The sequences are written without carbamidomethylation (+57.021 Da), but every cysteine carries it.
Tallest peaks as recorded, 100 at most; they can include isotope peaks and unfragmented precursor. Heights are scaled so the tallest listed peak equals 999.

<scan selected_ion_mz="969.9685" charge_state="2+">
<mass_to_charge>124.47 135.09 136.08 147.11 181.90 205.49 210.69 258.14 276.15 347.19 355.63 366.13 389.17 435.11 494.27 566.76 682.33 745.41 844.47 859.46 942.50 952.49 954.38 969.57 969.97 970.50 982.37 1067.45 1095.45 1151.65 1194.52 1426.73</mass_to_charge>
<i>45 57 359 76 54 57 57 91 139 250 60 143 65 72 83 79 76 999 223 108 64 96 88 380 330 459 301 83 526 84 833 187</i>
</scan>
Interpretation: SDYFGMSGHLVPTTVAEK (confident, 99%)
Modified residues: none | Molecular formula: C86H131N21O28S | Intensity explained: 72% | Backbone bonds with an ion: 9 of 17 | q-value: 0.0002 | Protein match: [histone H3]-trimethyl-L-lysine(4) demethylase (LOC113497621, A0A7E5VXG0) | Protein positions: 383-400 | Neutral mass: 1937.922 Da | Residues the ladder does not order: S1-Y3, G5-S7, G8-H9, P12-V15
Fragment ions:
- y1, 147.11
- y2, 276.15
- y3, 347.19
- y7, 745.41
- y8, 844.47
- y11, 1151.65
- y14, 1426.73
- b3, 366.13
- b9, 982.37
- b10, 1095.45
- b11, 1194.52
- y2-H2O, 258.14
- a9, 954.38
- a10, 1067.45
- p 2+, 969.97
- imm Y, 136.08

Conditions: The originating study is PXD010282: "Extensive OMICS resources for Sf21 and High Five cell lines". Species in the dataset: Spodoptera frugiperda and Trichoplusia ni. Conditions of this sample: strain: High Five; material: cells; extract: tryptic peptides, high pH reversed-phase prefractionated; method: MaxQuant Andromeda peak list, HCD FTMS. Digest: trypsin. The peak lists were processed by MaxQuant, which moves fragments of known charge to their 1+ m/z.